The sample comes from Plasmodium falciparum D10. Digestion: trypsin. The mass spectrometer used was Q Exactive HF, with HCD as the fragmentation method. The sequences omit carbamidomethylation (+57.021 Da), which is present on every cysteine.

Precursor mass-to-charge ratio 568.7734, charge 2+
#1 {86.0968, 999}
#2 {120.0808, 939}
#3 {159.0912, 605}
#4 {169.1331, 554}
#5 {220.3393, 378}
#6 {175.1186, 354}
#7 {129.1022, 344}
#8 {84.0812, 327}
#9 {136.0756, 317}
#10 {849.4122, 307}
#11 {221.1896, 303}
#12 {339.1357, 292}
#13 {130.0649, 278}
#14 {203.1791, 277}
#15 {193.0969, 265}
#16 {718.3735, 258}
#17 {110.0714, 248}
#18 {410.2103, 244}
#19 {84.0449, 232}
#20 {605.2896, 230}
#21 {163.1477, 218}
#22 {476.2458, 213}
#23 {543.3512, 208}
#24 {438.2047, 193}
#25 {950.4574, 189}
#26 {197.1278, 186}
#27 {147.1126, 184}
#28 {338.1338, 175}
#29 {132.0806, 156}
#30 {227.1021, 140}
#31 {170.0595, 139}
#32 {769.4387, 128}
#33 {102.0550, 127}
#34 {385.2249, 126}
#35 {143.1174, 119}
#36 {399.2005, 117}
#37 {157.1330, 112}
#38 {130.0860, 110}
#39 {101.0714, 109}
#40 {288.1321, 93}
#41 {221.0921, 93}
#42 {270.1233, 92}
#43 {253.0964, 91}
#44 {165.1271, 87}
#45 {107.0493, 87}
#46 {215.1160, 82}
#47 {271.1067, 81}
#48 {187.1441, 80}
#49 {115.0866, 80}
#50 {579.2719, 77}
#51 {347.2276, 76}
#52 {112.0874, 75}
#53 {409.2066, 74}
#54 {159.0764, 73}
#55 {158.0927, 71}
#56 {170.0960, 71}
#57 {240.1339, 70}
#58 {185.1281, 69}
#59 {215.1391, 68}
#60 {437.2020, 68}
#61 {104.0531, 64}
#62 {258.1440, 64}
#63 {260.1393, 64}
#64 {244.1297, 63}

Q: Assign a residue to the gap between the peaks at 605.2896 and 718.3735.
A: Spacing 113.0839 -> leucine or isoleucine (L/I), residue mass 113.0841.

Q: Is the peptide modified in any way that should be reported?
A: No, there is none to report.

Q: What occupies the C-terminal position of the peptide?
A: It is arginine (R).

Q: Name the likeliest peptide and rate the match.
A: WTMLEATER
Estimated confidence: very high

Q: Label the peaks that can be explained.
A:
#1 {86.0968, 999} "L/I immonium"
#2 {120.0808, 939} "unassigned"
#3 {159.0912, 605} "W immonium"
#4 {169.1331, 554} "unassigned"
#5 {220.3393, 378} "unassigned"
#6 {175.1186, 354} "y1"
#7 {129.1022, 344} "unassigned"
#8 {84.0812, 327} "unassigned"
#9 {136.0756, 317} "unassigned"
#10 {849.4122, 307} "y7"
#11 {221.1896, 303} "unassigned"
#12 {339.1357, 292} "unassigned"
#13 {130.0649, 278} "unassigned"
#14 {203.1791, 277} "unassigned"
#15 {193.0969, 265} "unassigned"
#16 {718.3735, 258} "y6"
#17 {110.0714, 248} "unassigned"
#18 {410.2103, 244} "unassigned"
#19 {84.0449, 232} "E-H2O immonium"
#20 {605.2896, 230} "y5"
#21 {163.1477, 218} "unassigned"
#22 {476.2458, 213} "y4"
#23 {543.3512, 208} "unassigned"
#24 {438.2047, 193} "unassigned"
#25 {950.4574, 189} "y8"
#26 {197.1278, 186} "unassigned"
#27 {147.1126, 184} "unassigned"
#28 {338.1338, 175} "unassigned"
#29 {132.0806, 156} "unassigned"
#30 {227.1021, 140} "unassigned"
#31 {170.0595, 139} "unassigned"
#32 {769.4387, 128} "unassigned"
#33 {102.0550, 127} "E immonium"
#34 {385.2249, 126} "unassigned"
#35 {143.1174, 119} "unassigned"
#36 {399.2005, 117} "unassigned"
#37 {157.1330, 112} "unassigned"
#38 {130.0860, 110} "unassigned"
#39 {101.0714, 109} "unassigned"
#40 {288.1321, 93} "b2"
#41 {221.0921, 93} "unassigned"
#42 {270.1233, 92} "b2-H2O"
#43 {253.0964, 91} "unassigned"
#44 {165.1271, 87} "unassigned"
#45 {107.0493, 87} "unassigned"
#46 {215.1160, 82} "unassigned"
#47 {271.1067, 81} "unassigned"
#48 {187.1441, 80} "unassigned"
#49 {115.0866, 80} "unassigned"
#50 {579.2719, 77} "unassigned"
#51 {347.2276, 76} "unassigned"
#52 {112.0874, 75} "R-NH3 immonium"
#53 {409.2066, 74} "unassigned"
#54 {159.0764, 73} "unassigned"
#55 {158.0927, 71} "y1-NH3"
#56 {170.0960, 71} "unassigned"
#57 {240.1339, 70} "unassigned"
#58 {185.1281, 69} "unassigned"
#59 {215.1391, 68} "unassigned"
#60 {437.2020, 68} "unassigned"
#61 {104.0531, 64} "M immonium"
#62 {258.1440, 64} "unassigned"
#63 {260.1393, 64} "a2"
#64 {244.1297, 63} "unassigned"

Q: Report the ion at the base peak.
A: Assignment for m/z 86.0968: L/I immonium, i.e. the immonium ion of leucine or isoleucine.

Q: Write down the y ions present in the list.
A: y1, y4, y5, y6, y7 and y8.